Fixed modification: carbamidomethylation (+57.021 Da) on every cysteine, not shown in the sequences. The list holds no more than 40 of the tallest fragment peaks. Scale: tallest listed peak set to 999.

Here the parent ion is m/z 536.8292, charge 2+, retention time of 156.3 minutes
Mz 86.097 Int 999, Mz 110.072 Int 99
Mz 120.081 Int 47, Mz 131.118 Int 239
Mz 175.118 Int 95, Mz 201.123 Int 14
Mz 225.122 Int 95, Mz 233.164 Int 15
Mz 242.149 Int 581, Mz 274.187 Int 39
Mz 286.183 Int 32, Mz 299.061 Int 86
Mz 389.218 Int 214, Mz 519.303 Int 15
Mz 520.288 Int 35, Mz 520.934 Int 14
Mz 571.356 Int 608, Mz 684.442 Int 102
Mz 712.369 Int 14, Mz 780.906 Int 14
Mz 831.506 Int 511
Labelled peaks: 175.12: y1 | 571.36: y5 | 286.18: y5(2+) | 684.44: y6 | 831.51: y7 | 242.15: b2 | 389.22: b3 | 225.12: b2-NH3 | 201.12: int. VT | 86.10: immonium L/I | 120.08: immonium F
Peptide: LQFIPVVTR (99%)
Molecular formula: C51H85N13O12
Calculated mass: 1071.6441 Da
Precursor error: -0.2 ppm
Intensity explained: 85%
Protein match: ferredoxin--NADP(+) reductase (fpr-II, Q88E22)
Observed mass: 1071.644 Da

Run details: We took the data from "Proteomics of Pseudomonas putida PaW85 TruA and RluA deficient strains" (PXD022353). Sample species: Pseudomonas putida KT2440. Recorded for this sample: strain: PaW85 (KT2440 isogenic); material: whole cells; genotype: truA deletion; medium: M9 glucose + casamino acids; time: mid-log phase. Proteolysis: trypsin. For these measurements the instrument was LTQ Orbitrap XL.